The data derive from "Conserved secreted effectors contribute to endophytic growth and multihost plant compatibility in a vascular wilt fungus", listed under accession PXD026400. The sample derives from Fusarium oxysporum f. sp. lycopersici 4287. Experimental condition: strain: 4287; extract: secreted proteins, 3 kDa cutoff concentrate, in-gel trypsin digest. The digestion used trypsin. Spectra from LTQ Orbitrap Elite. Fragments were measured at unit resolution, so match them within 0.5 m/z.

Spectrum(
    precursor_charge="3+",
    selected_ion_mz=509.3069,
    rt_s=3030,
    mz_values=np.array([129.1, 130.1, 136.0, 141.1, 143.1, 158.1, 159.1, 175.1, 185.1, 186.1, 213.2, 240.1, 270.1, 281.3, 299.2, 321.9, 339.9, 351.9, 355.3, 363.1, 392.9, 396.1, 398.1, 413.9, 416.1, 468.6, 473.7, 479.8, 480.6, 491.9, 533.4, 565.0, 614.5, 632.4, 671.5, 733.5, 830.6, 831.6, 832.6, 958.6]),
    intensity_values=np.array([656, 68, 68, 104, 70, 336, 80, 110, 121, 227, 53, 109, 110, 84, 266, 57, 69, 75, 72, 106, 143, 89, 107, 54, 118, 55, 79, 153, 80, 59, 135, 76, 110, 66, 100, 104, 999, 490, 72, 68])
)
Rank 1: NALVGIKPTVGLTSR
Confidence: 99%
Other contenders: none
Chemical formula: C67H120N20O20; Matched intensity: 60%; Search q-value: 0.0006; Protein's organism: Fusarium oxysporum
Peaks accounted for:
175.1	y1
363.1	y3
533.4	y5
632.4	y6
733.5	y7
830.6	y8
416.1	y8(2+)
958.6	y9
479.8	y9(2+)
565.0	y11(2+)
614.5	y12(2+)
186.1	b2
299.2	b3
398.1	b4
281.3	b3-H2O
339.9	b7-H2O(2+)
158.1	a2
831.6	y8 13C